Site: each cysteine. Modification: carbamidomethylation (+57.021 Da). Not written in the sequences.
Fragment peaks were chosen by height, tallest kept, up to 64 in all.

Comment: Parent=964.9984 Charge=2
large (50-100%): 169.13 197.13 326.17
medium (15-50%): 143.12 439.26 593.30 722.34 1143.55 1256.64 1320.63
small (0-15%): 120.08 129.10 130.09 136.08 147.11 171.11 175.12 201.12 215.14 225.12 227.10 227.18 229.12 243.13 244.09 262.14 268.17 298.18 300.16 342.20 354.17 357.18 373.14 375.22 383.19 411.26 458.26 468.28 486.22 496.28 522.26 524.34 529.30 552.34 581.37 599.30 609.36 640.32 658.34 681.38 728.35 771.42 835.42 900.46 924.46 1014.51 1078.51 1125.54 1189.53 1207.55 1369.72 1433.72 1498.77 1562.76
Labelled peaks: y(1) at 147.11 | y(2) at 262.14 | y(3) at 375.22 | y(4) at 522.26 | y(5) at 593.30 | y(6) at 722.34 | y(7) at 835.42 | y(9) at 1078.51 | y(10) at 1207.55 | y(11) at 1320.63 | y(12) at 1433.72 | y(13) at 1562.76 | b(2) at 171.11 | b(3) at 268.17 | b(5) at 496.28 | b(6) at 609.36 | y(1)-18 at 129.10 | y(1)-17 at 130.09 | y(4)-64 at 458.26 | y(5)-64 at 529.30 | y(6)-64 at 658.34 | y(7)-64 at 771.42 | y(8)-64 at 900.46 | y(9)-64 at 1014.51 | y(10)-64 at 1143.55 | y(10)-18 at 1189.53 | y(11)-64 at 1256.64 | y(12)-64 at 1369.72 | y(13)-64 at 1498.77 | a(2) at 143.12 | a(5) at 468.28 | a(6) at 581.37 | PVE internal at 326.17 | VEI internal at 342.20 | LEN internal at 357.18 | ENE internal at 373.14 | IPVE internal at 439.26 | LENE internal at 486.22 | PVEIL internal at 552.34 | PVEILE internal at 681.38
Suggested sequence: GIPVEILENEIEAM[Oxidation]LDK (99%)
Precursor mass error: +0.5 ppm
Intensity explained: 69%
Cleavages seen: 14 of 16

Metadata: Organisms in this study: Spodoptera frugiperda and Trichoplusia ni. Recorded for this sample: strain: Sf21; material: cells; extract: tryptic peptides, high pH reversed-phase prefractionated; method: MaxQuant Andromeda peak list, HCD FTMS. Peptides were produced with trypsin as the protease. The peak lists were processed by MaxQuant, which moves fragments of known charge to their 1+ m/z.